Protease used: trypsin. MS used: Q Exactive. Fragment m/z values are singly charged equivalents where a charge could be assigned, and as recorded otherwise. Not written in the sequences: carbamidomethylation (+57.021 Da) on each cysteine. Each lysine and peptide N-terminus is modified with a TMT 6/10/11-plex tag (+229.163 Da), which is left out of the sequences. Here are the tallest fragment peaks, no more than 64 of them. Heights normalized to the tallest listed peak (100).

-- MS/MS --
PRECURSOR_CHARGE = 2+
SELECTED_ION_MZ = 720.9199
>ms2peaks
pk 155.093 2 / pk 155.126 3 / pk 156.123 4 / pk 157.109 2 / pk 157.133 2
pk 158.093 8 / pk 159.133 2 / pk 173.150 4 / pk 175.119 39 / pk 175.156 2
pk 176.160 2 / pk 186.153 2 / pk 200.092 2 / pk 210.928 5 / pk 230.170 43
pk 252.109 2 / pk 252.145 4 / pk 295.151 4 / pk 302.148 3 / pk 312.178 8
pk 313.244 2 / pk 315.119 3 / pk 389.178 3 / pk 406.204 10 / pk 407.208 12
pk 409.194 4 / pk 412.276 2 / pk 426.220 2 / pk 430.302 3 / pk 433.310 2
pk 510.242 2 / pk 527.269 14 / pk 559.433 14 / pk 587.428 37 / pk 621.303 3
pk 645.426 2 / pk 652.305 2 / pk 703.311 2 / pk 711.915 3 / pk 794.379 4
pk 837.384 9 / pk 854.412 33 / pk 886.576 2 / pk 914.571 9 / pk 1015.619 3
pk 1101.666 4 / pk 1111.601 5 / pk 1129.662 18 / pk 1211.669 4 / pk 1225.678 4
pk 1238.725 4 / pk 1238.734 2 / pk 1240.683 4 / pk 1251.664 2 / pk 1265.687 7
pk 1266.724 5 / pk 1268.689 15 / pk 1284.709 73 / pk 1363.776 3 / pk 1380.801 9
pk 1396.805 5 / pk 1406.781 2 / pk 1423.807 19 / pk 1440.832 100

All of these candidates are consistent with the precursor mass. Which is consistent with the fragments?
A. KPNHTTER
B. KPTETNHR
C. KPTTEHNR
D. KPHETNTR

B, KPTETNHR. Matched b and y ions: 4 for A, 10 for B, 7 for C and 4 for D.

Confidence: 99%
Peak annotations: 157.109 y(1)-H2O, 158.093 y(1)-NH3, 175.119 y(1), 230.170 tag ion, 295.151 y(2)-NH3, 312.178 y(2), 409.194 y(3)-NH3, 426.220 y(3), 510.242 y(4)-NH3, 527.269 y(4), 559.433 a(1), 587.428 b(1), 711.915 parent-H2O++, 837.384 y(7)-NH3, 854.412 y(7), 886.576 a(4), 914.571 b(4), 1015.619 b(5), 1101.666 a(6), 1129.662 b(6), 1238.725 a(7), 1266.724 b(7), 1440.832 parent